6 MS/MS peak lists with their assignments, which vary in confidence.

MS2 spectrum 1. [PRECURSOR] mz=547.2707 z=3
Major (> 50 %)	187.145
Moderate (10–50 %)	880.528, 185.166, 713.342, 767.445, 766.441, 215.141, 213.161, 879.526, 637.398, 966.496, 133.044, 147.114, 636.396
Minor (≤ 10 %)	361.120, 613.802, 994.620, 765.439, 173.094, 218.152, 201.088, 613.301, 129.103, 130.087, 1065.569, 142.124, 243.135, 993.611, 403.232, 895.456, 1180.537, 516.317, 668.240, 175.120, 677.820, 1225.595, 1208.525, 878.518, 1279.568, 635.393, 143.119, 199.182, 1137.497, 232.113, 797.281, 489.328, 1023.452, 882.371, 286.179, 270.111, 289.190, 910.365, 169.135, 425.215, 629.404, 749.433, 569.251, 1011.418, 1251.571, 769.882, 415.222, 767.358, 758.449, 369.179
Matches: {"TIAEC[Carbamidomethyl]VADELINAAK and a sodium ion in place of a proton (+21.982 Da), position not fixed by the fragments": "90%"}
Peak labels: {"y(1)": 147.114, "y(2)": 218.152, "y(3)": 289.190, "y(4)": 403.232, "y(5)": 516.317, "y(6)": 629.404, "y(7)": 758.449, "y(8)": 895.456, "y(9)": 966.496, "y(10)": 1065.569, "y(11)": 1225.595, "y(11)(2+)": 613.301, "y(12)(2+)": 677.820, "y(13)(2+)": 713.342, "y(14)(2+)": 769.882, "b(2)": 215.141, "b(3)": 286.179, "b(4)": 415.222, "b(8)": 882.371, "b(9)": 1011.418, "y(1)-H2O": 129.103, "y(1)-NH3": 130.087, "a(2)": 187.145, "AE-CO internal": 173.094, "AE internal": 201.088, "EL internal": 243.135, "AEC[Carbamidomethyl] internal": 361.120, "imm(C(cam))": 133.044, "y(11)(2+) 13C": 613.802}

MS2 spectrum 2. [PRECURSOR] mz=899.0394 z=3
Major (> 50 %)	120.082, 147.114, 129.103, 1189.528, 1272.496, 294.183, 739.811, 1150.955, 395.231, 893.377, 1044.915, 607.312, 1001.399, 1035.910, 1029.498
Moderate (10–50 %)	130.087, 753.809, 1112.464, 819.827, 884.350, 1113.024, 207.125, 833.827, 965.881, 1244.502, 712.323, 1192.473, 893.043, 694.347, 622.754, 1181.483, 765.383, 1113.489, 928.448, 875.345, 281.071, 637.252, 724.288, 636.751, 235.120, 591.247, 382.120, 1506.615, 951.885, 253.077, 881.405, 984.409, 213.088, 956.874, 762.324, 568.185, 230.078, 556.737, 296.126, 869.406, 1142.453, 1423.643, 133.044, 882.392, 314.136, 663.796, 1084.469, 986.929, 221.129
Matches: {"C[Pyro-carbamidomethyl]HTGERPYQC[Carbamidomethyl]PHC[Carbamidomethyl]TYASPDTFK": "75%", "other": "25%"}
Peak labels: {"y(1)": 147.114, "y(2)": 294.183, "y(3)": 395.231, "y(5)": 607.312, "y(6)": 694.347, "y(7)": 765.383, "y(8)": 928.448, "y(9)": 1029.498, "y(10)": 1189.528, "y(11)(2+)": 663.796, "y(12)": 1423.643, "y(12)(2+)": 712.323, "b(2)": 281.071, "b(3)": 382.120, "b(5)": 568.185, "b(6)": 724.288, "b(8)": 984.409, "b(9)": 1112.464, "b(9)(2+)": 556.737, "b(10)": 1272.496, "b(10)(2+)": 636.751, "b(12)": 1506.615, "b(12)(2+)": 753.809, "b(13)(2+)": 833.827, "b(14)(2+)": 884.350, "b(15)(2+)": 965.881, "b(16)(2+)": 1001.399, "b(17)(2+)": 1044.915, "b(19)(2+)": 1150.955, "y(1)-H2O": 129.103, "y(1)-NH3": 130.087, "b(14)-H2O(2+)": 875.345, "b(15)-H2O(2+)": 956.874, "b(17)-H2O(2+)": 1035.910, "b(19)-NH3(2+)": 1142.453, "b(20)-H2O(2+)": 1192.473, "a(2)": 253.077, "a(9)": 1084.469, "a(10)": 1244.502, "precursor-H2O(3+)": 893.043, "precursor-NH3(3+)": 893.377, "PH-CO internal": 207.125, "PD internal": 213.088, "PH internal": 235.120, "PDT-H2O internal": 296.126, "PDT internal": 314.136, "imm(F)": 120.082, "imm(C(cam))": 133.044, "b(10)(2+) 13C": 637.252}

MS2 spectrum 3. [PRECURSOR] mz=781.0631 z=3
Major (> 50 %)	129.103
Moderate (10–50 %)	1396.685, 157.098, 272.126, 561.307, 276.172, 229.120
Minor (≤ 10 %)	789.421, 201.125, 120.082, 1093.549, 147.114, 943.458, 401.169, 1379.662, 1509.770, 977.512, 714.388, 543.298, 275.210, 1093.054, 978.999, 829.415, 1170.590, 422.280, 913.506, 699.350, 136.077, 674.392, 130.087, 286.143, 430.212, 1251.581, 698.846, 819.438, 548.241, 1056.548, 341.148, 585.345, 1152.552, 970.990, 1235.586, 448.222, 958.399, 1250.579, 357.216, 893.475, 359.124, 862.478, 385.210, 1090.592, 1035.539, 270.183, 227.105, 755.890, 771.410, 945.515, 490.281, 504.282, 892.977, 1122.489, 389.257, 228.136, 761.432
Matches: {"[Carbamyl]-IDLGDFKLPENLNDEYFKK": "85%", "other": "15%"}
Modifications: carbamylation on the N-terminus; Formula: C107H161N25O34; Calculated monoisotopic mass: 2340.1638 Da; Cleavages seen: 16 of 18; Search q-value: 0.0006
Peak labels: {"y(1)": 147.114, "y(2)": 275.210, "y(3)": 422.280, "y(4)": 585.345, "y(5)": 714.388, "y(6)": 829.415, "y(7)": 943.458, "y(8)": 1056.548, "y(9)": 1170.590, "y(11)": 1396.685, "y(11)(2+)": 698.846, "y(12)": 1509.770, "y(13)(2+)": 819.438, "y(14)(2+)": 892.977, "y(16)(2+)": 978.999, "y(17)(2+)": 1035.539, "y(18)(2+)": 1093.054, "b(1)": 157.098, "b(2)": 272.126, "b(3)": 385.210, "b(8)": 945.515, "y(1)-NH3": 130.087, "y(11)-NH3": 1379.662, "a(1)": 129.103, "a(3)": 357.216, "DL-CO internal": 201.125, "PE internal": 227.105, "NL internal": 228.136, "DL internal": 229.120, "FK internal": 276.172, "DLG internal": 286.143, "PEN internal": 341.148, "NDE internal": 359.124, "FKL internal": 389.257, "DLGD internal": 401.169, "GDFK internal": 448.222, "DFKL internal": 504.282, "imm(F)": 120.082, "imm(Y)": 136.077, "y(11)(2+) 13C": 699.350, "y(14)(2+) 13C": 893.475, "y(18)(2+) 13C": 1093.549}

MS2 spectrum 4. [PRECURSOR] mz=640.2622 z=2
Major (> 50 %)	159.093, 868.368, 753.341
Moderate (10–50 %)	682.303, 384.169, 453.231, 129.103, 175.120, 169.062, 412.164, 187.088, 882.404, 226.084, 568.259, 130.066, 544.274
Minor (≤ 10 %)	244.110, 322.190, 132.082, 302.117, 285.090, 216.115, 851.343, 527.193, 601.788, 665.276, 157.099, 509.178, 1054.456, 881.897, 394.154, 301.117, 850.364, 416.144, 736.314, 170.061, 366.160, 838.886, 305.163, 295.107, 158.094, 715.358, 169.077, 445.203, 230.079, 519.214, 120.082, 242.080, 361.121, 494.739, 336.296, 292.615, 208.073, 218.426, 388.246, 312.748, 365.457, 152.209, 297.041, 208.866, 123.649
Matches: {"AN[Ammonia-loss]GWDANDMFR": "75%", "other": "25%"}
Peak labels: {"y(1)": 175.120, "y(2)": 322.190, "y(3)": 453.231, "y(4)": 568.259, "y(5)": 682.303, "y(6)": 753.341, "y(7)": 868.368, "y(8)": 1054.456, "b(2)": 169.062, "b(3)": 226.084, "b(4)": 412.164, "b(5)": 527.193, "y(1)-NH3": 158.094, "y(2)-NH3": 305.163, "y(5)-NH3": 665.276, "y(6)-NH3": 736.314, "y(7)-H2O": 850.364, "y(7)-NH3": 851.343, "y(8)-NH3(2+)": 519.214, "b(3)-H2O": 208.073, "b(4)-H2O": 394.154, "b(5)-H2O": 509.178, "a(4)": 384.169, "GW-CO internal": 216.115, "ND internal": 230.079, "GW internal": 244.110, "DAN internal": 301.117, "WD internal": 302.117, "NDM internal": 361.121, "DAND internal": 416.144, "imm(F)": 120.082, "imm(W)": 159.093}

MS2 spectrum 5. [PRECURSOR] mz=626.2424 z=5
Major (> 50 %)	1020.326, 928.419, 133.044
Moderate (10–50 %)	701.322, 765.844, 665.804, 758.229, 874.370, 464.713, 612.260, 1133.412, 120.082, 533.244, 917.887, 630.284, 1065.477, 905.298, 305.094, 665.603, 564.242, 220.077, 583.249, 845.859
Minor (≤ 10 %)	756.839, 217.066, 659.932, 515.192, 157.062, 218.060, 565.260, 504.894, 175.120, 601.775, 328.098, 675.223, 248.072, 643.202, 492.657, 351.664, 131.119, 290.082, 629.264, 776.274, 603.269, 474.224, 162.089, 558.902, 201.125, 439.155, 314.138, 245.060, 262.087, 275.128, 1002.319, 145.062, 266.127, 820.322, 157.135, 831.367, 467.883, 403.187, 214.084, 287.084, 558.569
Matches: {"C[Pyro-carbamidomethyl]TTC[Carbamidomethyl]HDFDLC[Carbamidomethyl]SGC[Carbamidomethyl]EAAGHHPEHC[Carbamidomethyl]MVR": "75%", "other": "25%"}
Peak labels: {"y(1)": 175.120, "y(4)": 565.260, "y(5)(2+)": 351.664, "y(6)": 831.367, "y(7)": 928.419, "y(7)(2+)": 464.713, "y(8)": 1065.477, "y(8)(2+)": 533.244, "y(9)(2+)": 601.775, "y(10)(2+)": 630.284, "y(11)(2+)": 665.804, "y(12)(2+)": 701.322, "y(12)(3+)": 467.883, "y(13)(2+)": 765.844, "y(14)(2+)": 845.859, "y(14)(3+)": 564.242, "y(15)(2+)": 874.370, "y(15)(3+)": 583.249, "y(16)(2+)": 917.887, "y(16)(3+)": 612.260, "y(17)(3+)": 665.603, "b(2)": 245.060, "b(5)": 643.202, "b(6)": 758.229, "b(7)": 905.298, "b(8)": 1020.326, "b(9)": 1133.412, "y(13)-H2O(2+)": 756.839, "b(3)-H2O": 328.098, "b(8)-H2O": 1002.319, "a(2)": 217.066, "SG internal": 145.062, "GC[Carbamidomethyl] internal": 218.060, "C[Carbamidomethyl]S-CO internal": 220.077, "C[Carbamidomethyl]S internal": 248.072, "TC[Carbamidomethyl] internal": 262.087, "AGH internal": 266.127, "HH internal": 275.128, "C[Carbamidomethyl]SG-H2O internal": 287.084, "C[Carbamidomethyl]E internal": 290.082, "C[Carbamidomethyl]SG internal": 305.094, "AGHH internal": 403.187, "HDFD internal": 515.192, "imm(F)": 120.082, "imm(C(cam))": 133.044}

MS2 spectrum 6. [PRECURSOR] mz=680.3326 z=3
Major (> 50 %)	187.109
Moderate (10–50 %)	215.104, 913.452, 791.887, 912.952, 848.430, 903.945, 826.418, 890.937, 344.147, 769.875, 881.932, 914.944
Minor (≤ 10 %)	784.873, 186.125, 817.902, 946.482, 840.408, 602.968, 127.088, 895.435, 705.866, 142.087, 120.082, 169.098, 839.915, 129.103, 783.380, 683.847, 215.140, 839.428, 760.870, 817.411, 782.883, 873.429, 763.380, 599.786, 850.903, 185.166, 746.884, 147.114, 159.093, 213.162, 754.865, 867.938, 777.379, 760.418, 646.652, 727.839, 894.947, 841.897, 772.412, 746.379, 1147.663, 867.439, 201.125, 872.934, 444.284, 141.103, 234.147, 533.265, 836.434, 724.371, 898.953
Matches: {"DVELGDIVTIGEC[Carbamidomethyl]RPLSK with a calcium ion in place of two protons (+37.947 Da) (unlocalised)": "90%"}
Peak labels: {"y(1)": 147.114, "y(2)": 234.147, "y(4)": 444.284, "y(6)": 760.418, "y(10)(2+)": 599.786, "y(12)(2+)": 705.866, "y(13)(2+)": 763.380, "y(14)(2+)": 791.887, "y(15)(2+)": 848.430, "y(16)(2+)": 912.952, "b(2)": 215.104, "b(3)": 344.147, "y(1)-H2O": 129.103, "y(13)-NH3(2+)": 754.865, "y(14)-H2O(2+)": 782.883, "y(14)-NH3(2+)": 783.380, "y(15)-H2O(2+)": 839.428, "y(15)-NH3(2+)": 839.915, "y(16)-H2O(2+)": 903.945, "a(2)": 187.109, "IV-CO internal": 185.166, "VT internal": 201.125, "IV internal": 213.162, "TI internal": 215.140, "y(16)(2+) 13C": 913.452}

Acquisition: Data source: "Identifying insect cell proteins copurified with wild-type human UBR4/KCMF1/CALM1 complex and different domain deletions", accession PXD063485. The sample was prepared from Trichoplusia ni. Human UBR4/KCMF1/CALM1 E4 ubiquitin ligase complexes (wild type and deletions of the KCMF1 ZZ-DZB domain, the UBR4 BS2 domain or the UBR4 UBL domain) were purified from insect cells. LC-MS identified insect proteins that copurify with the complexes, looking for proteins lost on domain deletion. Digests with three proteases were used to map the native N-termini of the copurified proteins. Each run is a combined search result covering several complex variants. Experimental condition: strain: High Five cells; material: purified recombinant human UBR4/KCMF1/CALM1 complex with copurified insect proteins; extract: HisTrap affinity and size-exclusion purification. Digest: trypsin. MS instrument: Orbitrap Exploris 480 | fragmentation: HCD.